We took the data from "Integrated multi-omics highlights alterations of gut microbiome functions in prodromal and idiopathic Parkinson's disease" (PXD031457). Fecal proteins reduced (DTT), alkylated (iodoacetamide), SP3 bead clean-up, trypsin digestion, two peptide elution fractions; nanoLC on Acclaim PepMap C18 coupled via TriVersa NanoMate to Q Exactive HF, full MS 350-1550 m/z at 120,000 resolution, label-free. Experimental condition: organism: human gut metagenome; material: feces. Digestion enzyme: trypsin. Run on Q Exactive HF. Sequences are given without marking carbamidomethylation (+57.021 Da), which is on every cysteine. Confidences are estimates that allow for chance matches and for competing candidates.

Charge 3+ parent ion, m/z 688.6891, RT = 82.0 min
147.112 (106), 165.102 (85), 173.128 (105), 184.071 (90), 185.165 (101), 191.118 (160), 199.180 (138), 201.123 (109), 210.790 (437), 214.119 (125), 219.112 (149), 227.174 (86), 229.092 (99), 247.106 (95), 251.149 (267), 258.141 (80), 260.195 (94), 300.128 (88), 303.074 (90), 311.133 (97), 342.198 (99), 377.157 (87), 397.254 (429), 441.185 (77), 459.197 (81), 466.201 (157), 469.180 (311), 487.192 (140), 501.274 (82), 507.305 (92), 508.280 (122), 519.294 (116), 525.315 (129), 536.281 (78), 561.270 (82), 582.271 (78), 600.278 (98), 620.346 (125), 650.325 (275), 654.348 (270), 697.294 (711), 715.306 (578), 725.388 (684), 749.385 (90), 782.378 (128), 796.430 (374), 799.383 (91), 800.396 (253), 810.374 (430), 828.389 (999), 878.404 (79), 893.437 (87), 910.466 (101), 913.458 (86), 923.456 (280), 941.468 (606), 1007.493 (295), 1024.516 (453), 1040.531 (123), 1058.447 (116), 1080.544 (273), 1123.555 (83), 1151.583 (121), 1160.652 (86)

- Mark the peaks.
  147.112 → y1 +K
260.195 → y2 +L
397.254 → y3 +H
525.315 → y4 +Q
654.348 → y5 +E
725.388 → y6 +A
796.430 → y7 +A
910.466 → y8 +N
1024.516 → y9 +N
487.192 → b4
600.278 → b5 +I
715.306 → b6 +D
828.389 → b7 +I
941.468 → b8 +L
1040.531 → b9 +V
507.305 → y4-H2O
508.280 → y4-NH3
893.437 → y8-NH3
1007.493 → y9-NH3
469.180 → b4-H2O
582.271 → b5-H2O
697.294 → b6-H2O
810.374 → b7-H2O
923.456 → b8-H2O
459.197 → a4
800.396 → a7
199.180 → int. IL-CO
214.119 → int. VN
227.174 → int. IL
229.092 → int. NN
251.149 → int. HI
300.128 → int. NNA
466.201 → int. AEQH

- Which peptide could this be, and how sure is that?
  EYGHIDILVNNAAEQHLK [99%]

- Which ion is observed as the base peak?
  m/z: 828.389 | Ion: b7 | Description: the first 7 residues (EYGHIDI), charge 1+